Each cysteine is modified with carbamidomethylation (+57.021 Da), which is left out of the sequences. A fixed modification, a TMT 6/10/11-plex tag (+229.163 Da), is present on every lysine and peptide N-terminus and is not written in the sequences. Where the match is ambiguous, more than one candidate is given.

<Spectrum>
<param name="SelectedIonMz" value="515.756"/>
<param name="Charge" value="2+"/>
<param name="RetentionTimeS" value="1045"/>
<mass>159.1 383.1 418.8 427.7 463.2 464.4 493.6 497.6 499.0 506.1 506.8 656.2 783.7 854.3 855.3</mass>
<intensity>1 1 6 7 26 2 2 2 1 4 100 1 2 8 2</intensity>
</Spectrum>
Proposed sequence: FFGDSAAS 80%
Neutral mass: 1029.497 Da
Assignments:
463.2  b7^2
506.1  b2-H2O
506.8  p-H2O^2
854.3  b6
855.3  b6 isotope

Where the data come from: The biological material was derived from Homo sapiens. Experimental condition: material: cell line lysate. Proteolytic enzyme: trypsin. Acquired on Orbitrap Fusion with CID. Fragments were measured at unit resolution, so match them within 0.5 m/z.